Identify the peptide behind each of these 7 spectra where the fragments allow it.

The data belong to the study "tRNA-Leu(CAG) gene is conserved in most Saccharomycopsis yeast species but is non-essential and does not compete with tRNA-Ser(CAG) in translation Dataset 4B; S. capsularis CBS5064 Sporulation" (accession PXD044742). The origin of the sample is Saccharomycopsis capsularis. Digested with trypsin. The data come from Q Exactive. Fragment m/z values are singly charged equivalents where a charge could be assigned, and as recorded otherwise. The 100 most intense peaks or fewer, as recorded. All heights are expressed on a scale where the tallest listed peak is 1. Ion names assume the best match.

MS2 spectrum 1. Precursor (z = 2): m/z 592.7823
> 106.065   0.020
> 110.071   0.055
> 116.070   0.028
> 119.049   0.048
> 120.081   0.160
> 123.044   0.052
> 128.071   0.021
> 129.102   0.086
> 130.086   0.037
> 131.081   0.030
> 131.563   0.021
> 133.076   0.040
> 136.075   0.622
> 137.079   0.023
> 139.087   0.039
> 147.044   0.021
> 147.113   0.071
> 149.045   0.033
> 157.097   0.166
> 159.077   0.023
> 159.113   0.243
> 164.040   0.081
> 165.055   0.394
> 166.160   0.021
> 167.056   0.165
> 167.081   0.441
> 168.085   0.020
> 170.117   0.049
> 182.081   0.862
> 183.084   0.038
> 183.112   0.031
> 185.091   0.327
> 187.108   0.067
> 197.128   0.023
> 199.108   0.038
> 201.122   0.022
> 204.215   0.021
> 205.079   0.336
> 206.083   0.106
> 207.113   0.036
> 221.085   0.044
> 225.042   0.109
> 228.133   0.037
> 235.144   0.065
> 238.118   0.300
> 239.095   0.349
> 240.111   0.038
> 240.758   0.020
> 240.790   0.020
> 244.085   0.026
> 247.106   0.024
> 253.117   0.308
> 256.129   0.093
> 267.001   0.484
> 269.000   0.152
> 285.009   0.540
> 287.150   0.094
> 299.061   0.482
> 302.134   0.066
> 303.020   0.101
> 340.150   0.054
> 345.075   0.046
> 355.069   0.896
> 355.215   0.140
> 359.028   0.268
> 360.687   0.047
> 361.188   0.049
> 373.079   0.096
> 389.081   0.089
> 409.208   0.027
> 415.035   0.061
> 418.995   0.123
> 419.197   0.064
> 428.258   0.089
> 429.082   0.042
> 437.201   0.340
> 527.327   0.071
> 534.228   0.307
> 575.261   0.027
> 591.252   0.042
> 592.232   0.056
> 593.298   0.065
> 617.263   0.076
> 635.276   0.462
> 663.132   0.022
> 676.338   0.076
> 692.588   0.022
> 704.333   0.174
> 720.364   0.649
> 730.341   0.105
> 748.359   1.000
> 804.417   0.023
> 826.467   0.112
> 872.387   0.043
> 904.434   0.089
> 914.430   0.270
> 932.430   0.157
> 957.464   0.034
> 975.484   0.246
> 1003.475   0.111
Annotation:
182.081 y1 +Y
253.117 y2 +A
340.150 y3 +S
437.201 y4 +P
419.197 b3 +FRD
534.228 b4 +D
635.276 b5 +T
748.359 b6 +L
1003.475 b9 +PSA
287.150 b2-17
617.263 b5-18
730.341 b6-18
914.430 b8-18
720.364 a6
975.484 a9
238.118 int. PSA-18
256.129 int. PSA
120.081 imm. F
136.075 imm. Y
137.079 imm. Y+i
183.084 y1+i
Leading candidate: FRDDTLPSAY [99%]
Protein match: Ubiquinol--cytochrome-c reductase subunit (DASC09_014160, A0AAV5QHD9); Neutral mass: 1183.550 Da

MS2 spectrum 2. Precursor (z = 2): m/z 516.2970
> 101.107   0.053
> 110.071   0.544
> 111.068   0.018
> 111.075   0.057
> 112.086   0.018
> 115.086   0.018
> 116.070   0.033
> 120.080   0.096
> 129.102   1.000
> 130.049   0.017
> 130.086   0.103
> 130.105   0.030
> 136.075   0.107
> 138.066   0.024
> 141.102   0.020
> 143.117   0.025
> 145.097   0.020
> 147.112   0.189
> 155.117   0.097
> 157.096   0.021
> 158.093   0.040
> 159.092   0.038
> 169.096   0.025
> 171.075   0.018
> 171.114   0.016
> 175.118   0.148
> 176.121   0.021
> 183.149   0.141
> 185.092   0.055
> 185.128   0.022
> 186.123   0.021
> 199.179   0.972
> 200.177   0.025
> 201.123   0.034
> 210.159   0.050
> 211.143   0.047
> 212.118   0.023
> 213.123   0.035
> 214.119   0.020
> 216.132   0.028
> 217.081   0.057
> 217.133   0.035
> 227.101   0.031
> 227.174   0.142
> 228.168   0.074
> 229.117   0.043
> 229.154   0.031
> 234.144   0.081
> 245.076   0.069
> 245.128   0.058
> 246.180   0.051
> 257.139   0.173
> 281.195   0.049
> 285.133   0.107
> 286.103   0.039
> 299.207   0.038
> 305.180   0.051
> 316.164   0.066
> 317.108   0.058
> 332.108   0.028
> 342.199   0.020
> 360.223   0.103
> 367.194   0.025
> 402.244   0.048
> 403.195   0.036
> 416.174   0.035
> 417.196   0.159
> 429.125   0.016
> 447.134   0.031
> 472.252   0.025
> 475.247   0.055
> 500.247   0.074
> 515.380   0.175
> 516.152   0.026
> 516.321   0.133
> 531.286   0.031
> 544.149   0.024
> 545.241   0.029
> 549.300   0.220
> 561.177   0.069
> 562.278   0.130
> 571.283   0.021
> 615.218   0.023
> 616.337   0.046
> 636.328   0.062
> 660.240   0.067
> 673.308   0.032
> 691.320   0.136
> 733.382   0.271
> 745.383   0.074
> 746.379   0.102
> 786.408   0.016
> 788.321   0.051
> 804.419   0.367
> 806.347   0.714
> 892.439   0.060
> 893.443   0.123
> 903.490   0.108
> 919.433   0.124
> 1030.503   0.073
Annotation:
147.112 y1 +K
234.144 y2 +S
305.180 y3 +A
549.300 y5 +PF
733.382 y7 +P(+15.99)A
367.194 y7^2
804.419 y8 +A
903.490 y9 +V
228.168 b2 +KV
299.207 b3 +A
129.102 y1-18
130.086 y1-17
216.132 y2-18
531.286 y5-18
786.408 y8-18
210.159 b2-18
211.143 b2-17
281.195 b3-18
101.107 a1
200.177 a2
316.164 int. APF
403.195 int. PFAS
500.247 int. P(+15.99)APFA
120.080 imm. F
130.105 y1-18+i
Leading candidate: KVAP(+15.99)APFASK [55%]
Neutral mass: 1030.579 Da

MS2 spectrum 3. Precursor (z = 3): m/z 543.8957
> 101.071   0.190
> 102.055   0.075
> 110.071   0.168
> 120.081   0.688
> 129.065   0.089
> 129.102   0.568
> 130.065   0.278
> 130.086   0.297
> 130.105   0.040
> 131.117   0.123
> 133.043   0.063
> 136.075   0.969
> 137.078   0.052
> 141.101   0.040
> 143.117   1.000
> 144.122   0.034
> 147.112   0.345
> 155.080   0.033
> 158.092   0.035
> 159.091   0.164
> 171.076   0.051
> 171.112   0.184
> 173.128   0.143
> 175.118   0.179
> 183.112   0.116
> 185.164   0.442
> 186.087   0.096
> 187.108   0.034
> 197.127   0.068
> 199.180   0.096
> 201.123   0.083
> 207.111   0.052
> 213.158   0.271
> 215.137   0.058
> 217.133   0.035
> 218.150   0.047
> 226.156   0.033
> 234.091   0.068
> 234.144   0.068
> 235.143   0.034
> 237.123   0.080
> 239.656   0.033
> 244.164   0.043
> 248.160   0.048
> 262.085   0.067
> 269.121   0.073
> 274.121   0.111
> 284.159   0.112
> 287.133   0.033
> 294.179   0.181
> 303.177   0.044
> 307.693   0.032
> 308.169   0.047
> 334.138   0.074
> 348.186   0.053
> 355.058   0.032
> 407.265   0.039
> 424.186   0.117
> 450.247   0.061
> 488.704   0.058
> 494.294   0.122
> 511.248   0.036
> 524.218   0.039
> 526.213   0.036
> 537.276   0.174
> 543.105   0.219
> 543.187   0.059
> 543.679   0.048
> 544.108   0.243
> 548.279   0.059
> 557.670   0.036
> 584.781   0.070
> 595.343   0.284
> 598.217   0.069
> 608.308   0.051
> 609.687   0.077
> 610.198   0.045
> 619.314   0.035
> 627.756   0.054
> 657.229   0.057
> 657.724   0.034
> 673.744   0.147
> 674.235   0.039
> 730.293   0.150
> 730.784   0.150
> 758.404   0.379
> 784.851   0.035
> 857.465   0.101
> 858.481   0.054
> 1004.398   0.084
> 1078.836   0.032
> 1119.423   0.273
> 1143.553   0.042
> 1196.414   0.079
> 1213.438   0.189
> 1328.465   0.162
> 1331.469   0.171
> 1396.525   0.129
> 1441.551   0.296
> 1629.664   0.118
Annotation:
147.112 y1 +K
234.144 y2 +S
348.186 y3 +N
511.248 y4 +Y
673.744 y10^2
171.112 b2 +GL
1004.398 b8
1119.423 b9 +D
1396.525 b11 +YN
129.102 y1-18
130.086 y1-17
524.218 y8-18^2
1328.465 y10-18
1441.551 y11-18
143.117 a2
1629.664 prec
101.071 imm. Q
102.055 imm. E
120.081 imm. F
136.075 imm. Y
130.105 y1-18+i
137.078 imm. Y+i
144.122 a2+i
Leading candidate: GLIDQFYEDYNSK with a calcium ion in place of two protons (+37.947 Da); the site is not settled [90%]
Protein match: Clathrin light chain (DASC09_015600, A0AAV5QIM8); Neutral mass: 1628.665 Da

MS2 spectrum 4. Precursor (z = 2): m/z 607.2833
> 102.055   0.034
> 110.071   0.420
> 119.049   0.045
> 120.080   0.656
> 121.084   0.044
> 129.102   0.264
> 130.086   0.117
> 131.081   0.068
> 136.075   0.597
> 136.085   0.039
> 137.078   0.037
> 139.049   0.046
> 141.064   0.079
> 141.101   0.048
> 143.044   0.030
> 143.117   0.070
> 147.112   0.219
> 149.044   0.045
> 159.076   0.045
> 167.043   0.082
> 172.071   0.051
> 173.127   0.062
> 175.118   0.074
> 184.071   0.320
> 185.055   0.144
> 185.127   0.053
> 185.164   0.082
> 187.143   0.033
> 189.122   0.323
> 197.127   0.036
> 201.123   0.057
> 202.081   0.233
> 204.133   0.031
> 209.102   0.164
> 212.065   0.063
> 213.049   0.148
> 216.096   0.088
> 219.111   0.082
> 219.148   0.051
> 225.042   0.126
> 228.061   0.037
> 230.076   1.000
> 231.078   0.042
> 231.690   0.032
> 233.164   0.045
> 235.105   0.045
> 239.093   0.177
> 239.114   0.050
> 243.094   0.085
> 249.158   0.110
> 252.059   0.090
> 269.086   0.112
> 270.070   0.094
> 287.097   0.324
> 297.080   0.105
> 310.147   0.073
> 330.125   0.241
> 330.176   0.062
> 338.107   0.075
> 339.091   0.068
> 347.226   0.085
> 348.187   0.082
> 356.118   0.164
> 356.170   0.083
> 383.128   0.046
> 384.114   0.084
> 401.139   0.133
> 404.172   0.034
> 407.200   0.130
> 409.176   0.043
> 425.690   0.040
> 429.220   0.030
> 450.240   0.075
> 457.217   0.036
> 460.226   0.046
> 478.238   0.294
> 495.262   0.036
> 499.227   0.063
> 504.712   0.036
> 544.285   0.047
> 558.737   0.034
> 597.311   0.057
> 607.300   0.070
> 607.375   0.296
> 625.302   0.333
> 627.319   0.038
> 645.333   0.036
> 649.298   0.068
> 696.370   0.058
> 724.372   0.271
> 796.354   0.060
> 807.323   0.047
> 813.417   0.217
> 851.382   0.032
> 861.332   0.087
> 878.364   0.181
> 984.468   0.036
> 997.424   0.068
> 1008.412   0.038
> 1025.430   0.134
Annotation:
189.122 y2 +VA
544.285 y5 +HAF
645.333 y6 +T
813.417 y8 +PA
984.468 y10 +GN
230.076 b2 +ND
287.097 b3 +G
401.139 b4 +N
807.323 b8
404.172 b8^2
878.364 b9 +A
1025.430 b10 +F
627.319 y6-18
212.065 b2-18
213.049 b2-17
269.086 b3-18
270.070 b3-17
383.128 b4-18
384.114 b4-17
861.332 b9-17
1008.412 b10-17
504.712 b10-17^2
202.081 a2
310.147 int. ATH
356.170 int. HAF
407.200 int. PATH
457.217 int. THAF
478.238 int. PATHA
625.302 int. PATHAF
110.071 imm. H
120.080 imm. F
121.084 imm. F+i
231.078 b2+i
Leading candidate: NDGNPATHAFVA [99%]
Protein match: Aconitate hydratase, mitochondrial (DASC09_030410, A0AAV5QMB7); Neutral mass: 1212.552 Da

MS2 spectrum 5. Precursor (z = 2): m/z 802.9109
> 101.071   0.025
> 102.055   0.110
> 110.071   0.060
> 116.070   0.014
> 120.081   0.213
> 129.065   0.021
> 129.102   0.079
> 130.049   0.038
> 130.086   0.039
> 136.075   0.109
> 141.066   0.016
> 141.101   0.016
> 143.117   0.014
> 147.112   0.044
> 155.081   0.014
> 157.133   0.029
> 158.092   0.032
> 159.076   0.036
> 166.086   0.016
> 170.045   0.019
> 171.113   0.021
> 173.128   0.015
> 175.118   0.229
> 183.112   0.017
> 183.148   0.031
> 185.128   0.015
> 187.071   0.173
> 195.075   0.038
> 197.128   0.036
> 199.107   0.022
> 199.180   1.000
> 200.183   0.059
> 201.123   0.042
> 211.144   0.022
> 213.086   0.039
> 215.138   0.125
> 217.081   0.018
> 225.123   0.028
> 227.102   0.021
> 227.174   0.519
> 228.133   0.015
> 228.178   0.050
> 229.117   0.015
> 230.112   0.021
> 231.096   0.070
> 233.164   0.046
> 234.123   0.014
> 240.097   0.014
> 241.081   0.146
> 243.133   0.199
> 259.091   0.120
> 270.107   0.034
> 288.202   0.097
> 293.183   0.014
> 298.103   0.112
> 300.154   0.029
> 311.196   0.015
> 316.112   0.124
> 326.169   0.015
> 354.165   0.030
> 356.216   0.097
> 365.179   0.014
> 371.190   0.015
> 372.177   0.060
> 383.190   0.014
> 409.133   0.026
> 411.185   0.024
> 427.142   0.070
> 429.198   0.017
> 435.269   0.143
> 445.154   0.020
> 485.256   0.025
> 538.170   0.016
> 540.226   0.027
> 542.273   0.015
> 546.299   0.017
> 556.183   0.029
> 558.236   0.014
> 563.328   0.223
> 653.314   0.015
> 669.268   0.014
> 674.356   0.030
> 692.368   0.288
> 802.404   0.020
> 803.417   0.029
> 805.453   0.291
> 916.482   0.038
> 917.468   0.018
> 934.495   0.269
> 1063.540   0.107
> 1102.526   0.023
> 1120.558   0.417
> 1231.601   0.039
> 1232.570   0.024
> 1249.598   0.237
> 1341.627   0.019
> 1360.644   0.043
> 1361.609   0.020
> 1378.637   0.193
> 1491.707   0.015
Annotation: no assignments
Leading candidate: unidentified
Neutral mass: 1603.807 Da

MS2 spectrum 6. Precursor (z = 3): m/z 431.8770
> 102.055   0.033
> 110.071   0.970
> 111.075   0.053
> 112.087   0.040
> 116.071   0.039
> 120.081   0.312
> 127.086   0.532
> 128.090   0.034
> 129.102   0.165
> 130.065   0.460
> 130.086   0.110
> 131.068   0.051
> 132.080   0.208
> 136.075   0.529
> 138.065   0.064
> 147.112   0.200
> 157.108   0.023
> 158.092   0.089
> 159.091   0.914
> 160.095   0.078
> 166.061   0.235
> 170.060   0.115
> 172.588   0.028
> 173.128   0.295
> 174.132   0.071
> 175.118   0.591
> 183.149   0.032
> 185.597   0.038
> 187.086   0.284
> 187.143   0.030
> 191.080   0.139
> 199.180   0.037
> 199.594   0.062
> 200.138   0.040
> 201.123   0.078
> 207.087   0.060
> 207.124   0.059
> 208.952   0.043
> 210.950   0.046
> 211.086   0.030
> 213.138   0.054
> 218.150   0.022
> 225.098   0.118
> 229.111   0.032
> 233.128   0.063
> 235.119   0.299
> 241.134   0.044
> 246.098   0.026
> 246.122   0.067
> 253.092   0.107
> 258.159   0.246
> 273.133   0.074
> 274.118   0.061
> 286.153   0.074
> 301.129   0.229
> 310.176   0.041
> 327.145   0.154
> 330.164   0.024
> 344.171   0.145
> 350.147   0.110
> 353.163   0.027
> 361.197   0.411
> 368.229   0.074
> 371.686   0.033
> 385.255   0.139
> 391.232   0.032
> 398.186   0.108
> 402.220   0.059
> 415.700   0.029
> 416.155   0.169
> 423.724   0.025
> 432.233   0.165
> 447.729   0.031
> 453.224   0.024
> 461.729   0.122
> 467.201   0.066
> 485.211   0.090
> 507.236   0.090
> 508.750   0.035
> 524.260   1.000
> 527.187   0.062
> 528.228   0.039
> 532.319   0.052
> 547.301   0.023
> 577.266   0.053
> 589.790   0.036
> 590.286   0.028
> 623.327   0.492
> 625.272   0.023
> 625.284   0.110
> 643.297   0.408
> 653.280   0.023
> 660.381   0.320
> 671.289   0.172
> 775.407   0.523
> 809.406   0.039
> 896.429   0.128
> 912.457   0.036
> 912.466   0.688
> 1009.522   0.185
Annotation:
175.118 y1 +R
361.197 y2 +W
524.260 y3 +Y
623.327 y4 +V
809.406 y5 +W
896.429 y6 +S
199.594 b3^2 +PYH
485.211 b4 +S
671.289 b5 +W
157.108 y1-18
158.092 y1-17
344.171 y2-17
172.588 y2-17^2
507.236 y3-17
467.201 b4-18
653.280 b5-18
327.145 b5-18^2
233.128 a2
643.297 a5
207.087 int. HS-18
225.098 int. HS
246.122 int. SW-28
258.159 int. WV-28
273.133 int. YH-28
274.118 int. SW
286.153 int. WV
301.129 int. YH
350.147 int. YW
110.071 imm. H
112.087 imm. R-17
136.075 imm. Y
159.091 imm. W
111.075 imm. H+i
160.095 imm. W+i
Leading candidate: PYHSWVYWR [98%]
Protein match: Anp1 protein (DASC09_046970, A0AAV5QSJ7); Neutral mass: 1292.609 Da

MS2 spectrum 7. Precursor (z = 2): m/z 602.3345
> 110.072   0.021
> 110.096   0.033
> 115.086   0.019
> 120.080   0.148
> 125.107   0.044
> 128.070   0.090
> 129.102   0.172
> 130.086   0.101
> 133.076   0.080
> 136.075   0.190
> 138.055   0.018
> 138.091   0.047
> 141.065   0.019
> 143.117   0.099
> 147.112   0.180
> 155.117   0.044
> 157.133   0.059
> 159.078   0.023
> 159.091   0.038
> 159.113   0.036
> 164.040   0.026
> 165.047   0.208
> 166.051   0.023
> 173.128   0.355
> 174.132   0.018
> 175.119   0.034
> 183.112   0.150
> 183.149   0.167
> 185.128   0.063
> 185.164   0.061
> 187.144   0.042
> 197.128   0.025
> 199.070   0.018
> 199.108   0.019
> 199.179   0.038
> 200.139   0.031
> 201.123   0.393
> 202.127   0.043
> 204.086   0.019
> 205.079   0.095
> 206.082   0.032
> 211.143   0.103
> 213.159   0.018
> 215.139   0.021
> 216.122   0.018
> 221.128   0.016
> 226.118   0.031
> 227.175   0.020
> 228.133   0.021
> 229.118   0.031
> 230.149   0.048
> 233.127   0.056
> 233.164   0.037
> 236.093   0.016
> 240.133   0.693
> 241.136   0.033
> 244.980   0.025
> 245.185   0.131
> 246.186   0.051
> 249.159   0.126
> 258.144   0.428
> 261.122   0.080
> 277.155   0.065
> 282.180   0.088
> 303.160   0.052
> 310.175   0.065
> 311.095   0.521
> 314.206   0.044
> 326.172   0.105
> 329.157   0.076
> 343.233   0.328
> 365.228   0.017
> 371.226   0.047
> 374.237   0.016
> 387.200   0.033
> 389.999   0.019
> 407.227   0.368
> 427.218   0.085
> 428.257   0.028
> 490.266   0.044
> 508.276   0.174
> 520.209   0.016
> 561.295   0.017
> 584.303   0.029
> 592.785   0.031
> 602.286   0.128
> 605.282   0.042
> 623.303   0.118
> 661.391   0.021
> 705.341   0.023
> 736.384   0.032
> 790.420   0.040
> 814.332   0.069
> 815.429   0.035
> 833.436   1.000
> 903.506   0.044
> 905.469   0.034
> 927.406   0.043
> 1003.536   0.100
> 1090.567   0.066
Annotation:
147.112 y1 +K
407.227 y3 +P(+15.99)F
508.276 y4 +T
623.303 y5 +D
736.384 y6 +I
833.436 y7 +P
1003.536 y9 +GL
1090.567 y10 +S
201.123 b2 +LS
258.144 b3 +G
371.226 b4 +L
129.102 y1-18
130.086 y1-17
277.155 y2-17
490.266 y4-18
815.429 y7-18
183.112 b2-18
240.133 b3-18
173.128 a2
230.149 a3
343.233 a4
183.149 int. LP-28
211.143 int. LP
229.118 int. ID
233.127 int. P(+15.99)F-28
261.122 int. P(+15.99)F
326.172 int. PID
427.218 int. PIDT
120.080 imm. F
174.132 a2+i
202.127 b2+i
241.136 b3-18+i
Leading candidate: LSGLPIDTP(+15.99)FK [60%]
Neutral mass: 1202.654 Da